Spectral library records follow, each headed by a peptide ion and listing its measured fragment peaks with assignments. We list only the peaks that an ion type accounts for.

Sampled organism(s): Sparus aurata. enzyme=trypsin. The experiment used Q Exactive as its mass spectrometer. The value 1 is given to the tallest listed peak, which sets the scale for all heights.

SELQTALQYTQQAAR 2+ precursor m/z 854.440
136.075/0.40 <immonium Y>
158.091/0.09 <y1-NH3+>
173.091/0.10 <int. TA>
175.118/0.36 <y1+>
189.086/0.18 <a2+>
199.070/0.08 <b2-H2O+>
212.101/0.16 <int. QT-H2O>
217.081/0.78 <b2+>
230.112/0.17 <int. QT>
242.148/0.45 <int. LQ>
246.154/0.17 <y2+>
301.149/0.06 <int. QTA>
312.154/0.08 <b3-H2O+>
317.191/0.11 <y3+>
325.185/0.09 <int. LQT-H2O>
330.164/0.26 <b3+>
343.195/0.09 <int. LQT>
371.189/0.07 <int. ELQ>
440.212/0.07 <b4-H2O+>
445.247/0.16 <y4+>
458.221/0.11 <b4+>
559.271/0.09 <b5+>
573.307/0.13 <y5+>
612.297/0.14 <b6-H2O+>
630.305/0.07 <b6+>
674.353/0.39 <y6+>
680.847/0.07 <y12-H2O++>
837.415/0.79 <y7+>
947.457/0.06 <y8-H2O+>
948.449/0.13 <y8-NH3+>
965.473/1.00 <y8+>
1078.557/0.98 <y9+>
1149.598/0.71 <y10+>
1233.617/0.10 <y11-NH3+>
1250.642/0.69 <y11+>
1378.698/0.14 <y12+>
Estimated probability: 0.99

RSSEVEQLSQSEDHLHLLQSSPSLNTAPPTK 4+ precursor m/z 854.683
298.174/0.08 <int. PSL>
344.665/0.14 <b6++>
345.211/0.10 <y3+>
408.693/0.14 <b7++>
442.263/1.00 <y4+>
460.213/0.11 <b4+>
465.236/0.08 <b8++>
513.279/0.27 <y10++>
559.279/0.24 <b5+>
614.348/0.11 <y6+>
621.621/0.25 <b16+++>
659.317/0.17 <b17+++>
688.321/0.29 <b6+>
697.011/0.17 <b18+++>
728.391/0.17 <y7+>
739.696/0.14 <b19+++>
740.029/0.22 <b19+++ 13C>
788.383/0.07 <a7+>
806.858/0.06 <b14++>
807.363/0.08 <b14++ 13C>
816.380/0.51 <b7+>
841.473/0.11 <y8+>
850.418/0.08 <parent-NH3++++>
850.675/0.10 <parent-NH3++++ 13C>
863.401/0.15 <b15++>
901.471/0.07 <a8+>
922.925/0.08 <b16-H2O++>
928.505/0.20 <y9+>
929.467/0.13 <b8+>
931.929/0.28 <b16++>
988.469/0.20 <b17++>
988.975/0.30 <b17++ 13C>
1025.556/0.86 <y10+>
1045.008/0.20 <b18++>
1112.590/0.09 <y11+>
1143.558/0.10 <b20-H2O++>
1144.558/0.11 <b10+>
1187.061/0.10 <b21-H2O++>
1199.619/0.21 <y12+>
1244.119/0.08 <y23++>
1244.624/0.17 <y23++ 13C>
1327.672/0.08 <y13+>
1475.651/0.12 <b13+>
Estimated probability: 0.99

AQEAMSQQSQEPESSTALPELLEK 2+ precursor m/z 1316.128
183.075/0.06 <b2-NH3+>
199.107/0.03 <int. EP-CO>
200.102/0.14 <b2+>
201.087/0.03 <int. EA>
216.097/0.04 <int. SQ>
227.101/0.09 <int. EP>
258.107/0.04 <int. QE>
258.144/0.04 <y2-H2O+>
276.154/0.07 <y2+>
329.144/0.13 <b3+>
332.126/0.04 <int. EAM>
340.186/0.15 <int. LPE>
344.156/0.04 <int. SQQ>
389.238/0.07 <y3+>
400.181/0.10 <b4+>
453.269/0.08 <int. LPEL>
502.321/0.07 <y4+>
531.221/0.05 <b5+>
573.249/0.06 <int. PESSTA>
582.312/0.05 <int. PELLE>
600.246/0.03 <b6-H2O+>
618.254/0.04 <b6+>
728.415/1.00 <y6+>
746.309/0.04 <b7+>
841.497/0.15 <y7+>
857.346/0.05 <b8-NH3+>
874.369/0.06 <b8+>
912.538/0.07 <y8+>
961.398/0.06 <b9+>
1013.585/0.04 <y9+>
1100.614/0.06 <y10+>
1187.643/0.07 <y11+>
1200.484/0.05 <b11-H2O+>
1201.484/0.05 <b11-H2O+ 13C>
1218.498/0.07 <b11+>
1413.740/0.59 <y13+>
1524.775/0.06 <y14-H2O+>
1542.779/0.09 <y14+>
1670.829/0.06 <y15+>
1757.870/0.15 <y16+>
Estimated probability: 0.99

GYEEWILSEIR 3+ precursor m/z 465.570
102.055/0.10 <immonium E>
112.087/0.02 <immonium R-NH3>
136.075/0.58 <immonium Y>
158.092/0.06 <y1-NH3+>
159.091/0.33 <immonium W>
173.128/0.04 <int. LS-CO>
175.118/0.26 <y1+>
189.086/0.04 <int. SE-CO>
193.096/0.78 <a2+>
199.180/0.04 <int. IL-CO>
201.123/0.04 <int. LS>
217.081/0.08 <int. SE>
221.091/0.23 <b2+>
227.174/0.02 <int. IL>
231.097/0.05 <int. EE-CO>
241.081/0.06 <int. EE-H2O>
259.091/0.17 <int. EE>
265.118/0.02 <int. YE-CO>
271.175/0.12 <y2-NH3+>
272.174/0.09 <int. WI-CO>
288.133/0.02 <int. EW-CO>
288.202/0.51 <y2+>
293.111/0.04 <int. YE>
298.117/0.04 <int. EW-H2O>
300.169/0.03 <int. WI>
309.183/0.03 <y5++>
312.154/0.04 <int. LSE-H2O>
316.128/0.05 <int. EW>
330.165/0.04 <int. LSE>
350.133/0.11 <b3+>
399.233/0.02 <y3-H2O+>
400.217/0.02 <y3-NH3+>
417.244/0.16 <y3+>
422.154/0.04 <int. YEE>
427.159/0.07 <int. EEW-H2O>
445.167/0.06 <int. EEW>
451.181/0.02 <a4+>
479.175/0.10 <b4+>
486.266/0.03 <y4-H2O+>
487.251/0.02 <y4-NH3+>
504.276/1.00 <y4+>
599.348/0.09 <y5-H2O+>
600.337/0.02 <y5-NH3+>
617.359/0.80 <y5+>
637.259/0.08 <a5+>
665.253/0.11 <b5+>
712.432/0.03 <y6-H2O+>
730.443/0.11 <y6+>
778.337/0.03 <b6+>
916.521/0.04 <y7+>
Estimated probability: 0.99

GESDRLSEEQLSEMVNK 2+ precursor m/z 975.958
147.112/0.31 <y1+>
214.117/0.14 <int. VN>
217.081/0.15 <int. ES>
243.144/0.13 <y2-H2O+>
244.128/0.26 <y2-NH3+>
261.090/0.06 <int. EM>
261.155/1.00 <y2+>
348.121/0.10 <int. SEM>
360.221/0.28 <y3+>
474.235/0.09 <y4-NH3+>
491.262/0.31 <y4+>
545.230/0.07 <b5+>
566.246/0.17 <b10++>
620.304/0.09 <y5+>
622.788/0.16 <b11++>
657.300/0.16 <b12-H2O++>
658.313/0.06 <b6+>
666.302/0.07 <b12++>
707.336/0.17 <y6+>
721.821/0.15 <b13-H2O++>
722.321/0.16 <b13-H2O++ 13C>
745.346/0.09 <b7+>
781.894/0.22 <y13++>
796.345/0.09 <b14++>
820.424/0.07 <y7+>
874.390/0.20 <b8+>
882.917/0.09 <y15++>
883.426/0.14 <y15++ 13C>
966.952/0.23 <parent-H2O++>
967.441/0.33 <parent-NH3++>
1003.427/0.19 <b9+>
1131.489/0.30 <b10+>
1216.573/0.13 <a11+>
1244.567/0.26 <b11+>
1331.599/0.18 <b12+>
1432.641/0.10 <a13+>
1460.644/0.50 <b13+>
1563.682/0.16 <a14+>
1591.687/0.29 <b14+>
1592.685/0.35 <b14+ 13C>
1662.760/0.35 <a15+>
1690.752/0.43 <b15+>
1804.793/0.21 <b16+>
Estimated probability: 0.99

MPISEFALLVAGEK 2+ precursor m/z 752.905
104.053/0.61 <immonium M>
120.080/0.37 <immonium F>
129.101/0.21 <y1-H2O+>
130.085/0.12 <y1-NH3+>
143.117/0.04 <int. VA-CO>
147.112/0.25 <y1+>
171.112/0.05 <int. VA>
173.127/0.49 <int. IS-CO>
183.112/0.06 <int. IS-H2O>
183.148/0.86 <int. PI-CO>
191.116/0.12 <int. FA-CO>
201.104/0.37 <a2+>
201.122/0.48 <int. IS>
211.143/0.37 <int. PI>
217.080/0.06 <int. SE>
219.111/0.15 <int. FA>
227.174/0.05 <int. LL>
228.133/0.04 <int. VAG>
229.099/0.40 <b2+>
258.107/0.04 <int. AGE>
258.143/0.07 <y2-H2O+>
276.153/0.06 <y2+>
280.164/0.08 <int. PIS-H2O>
298.174/0.22 <int. PIS>
298.210/0.05 <int. ALL>
316.148/0.04 <y3-NH3+>
324.172/0.10 <b3-H2O+>
332.195/0.07 <int. FAL>
333.174/0.25 <y3+>
342.182/0.75 <b3+>
348.153/0.03 <int. EFA>
364.148/0.09 <int. SEF>
401.218/0.03 <a4+>
404.211/0.52 <y4+>
411.202/0.04 <b4-H2O+>
427.215/0.14 <int. PISE>
429.213/0.12 <b4+>
435.184/0.12 <int. SEFA>
445.278/0.04 <int. FALL>
503.279/0.36 <y5+>
530.259/0.13 <a5+>
540.244/0.08 <b5-H2O+>
558.254/0.07 <b5+>
574.283/0.06 <int. PISEF>
616.363/0.27 <y6+>
645.319/0.08 <int. PISEFA>
678.378/0.05 <y13-H2O++>
687.382/0.23 <y13++>
729.447/0.23 <y7+>
800.482/0.34 <y8+>
889.437/0.04 <b8+>
947.549/0.40 <y9+>
1076.591/0.22 <y10+>
1145.611/0.06 <y11-H2O+>
1163.622/1.00 <y11+>
1276.706/0.26 <y12+>
1373.759/0.09 <y13+>
Estimated probability: 0.99